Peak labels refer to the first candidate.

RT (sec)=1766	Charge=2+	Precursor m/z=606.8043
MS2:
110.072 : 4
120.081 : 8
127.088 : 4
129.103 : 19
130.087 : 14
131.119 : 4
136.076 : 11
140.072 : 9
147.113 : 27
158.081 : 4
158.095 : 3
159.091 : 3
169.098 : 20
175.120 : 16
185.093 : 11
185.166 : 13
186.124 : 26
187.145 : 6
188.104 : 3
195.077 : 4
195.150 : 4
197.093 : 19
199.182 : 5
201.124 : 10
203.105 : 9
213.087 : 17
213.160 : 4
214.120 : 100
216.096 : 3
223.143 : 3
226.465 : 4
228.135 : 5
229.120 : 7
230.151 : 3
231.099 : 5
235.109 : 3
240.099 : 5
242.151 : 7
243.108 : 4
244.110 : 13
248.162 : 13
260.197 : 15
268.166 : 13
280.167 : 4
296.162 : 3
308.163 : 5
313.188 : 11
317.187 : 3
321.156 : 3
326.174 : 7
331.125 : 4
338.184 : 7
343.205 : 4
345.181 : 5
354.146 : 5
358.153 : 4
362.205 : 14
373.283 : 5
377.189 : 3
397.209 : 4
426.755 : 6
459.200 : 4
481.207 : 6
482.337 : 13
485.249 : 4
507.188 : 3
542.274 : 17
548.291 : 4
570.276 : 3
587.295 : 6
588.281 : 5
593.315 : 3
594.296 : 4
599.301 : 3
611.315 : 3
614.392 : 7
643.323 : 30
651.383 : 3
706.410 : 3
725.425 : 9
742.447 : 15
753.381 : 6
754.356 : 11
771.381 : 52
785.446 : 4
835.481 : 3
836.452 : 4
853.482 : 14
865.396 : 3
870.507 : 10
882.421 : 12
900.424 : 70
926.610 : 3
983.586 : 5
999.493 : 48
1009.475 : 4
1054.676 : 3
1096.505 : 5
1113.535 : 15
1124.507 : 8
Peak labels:
y1	175.120
y2	338.184
y3	485.249
y4	542.274
y5	643.323
y6	771.381
y7	900.424
y8	999.493
y9	1113.535
b2	214.120
b3	313.188
y1-NH3	158.095
y2-NH3	321.156
y6-NH3	754.356
y6-H2O++	377.189
y7-H2O	882.421
y9-NH3	1096.505
b2-NH3	197.093
b3-NH3	296.162
a2	186.124
int. VE-CO	201.124
int. VE	229.120
immonium F	120.081
immonium Y	136.076
Suggested sequence: VNVEQTGFYR [high]
Modified residues: none
Error: +0.5 ppm
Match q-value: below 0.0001
Order not fixed by the main ion series: none

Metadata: The proteins underwent trypsin digestion. Method used for fragmentation: HCD.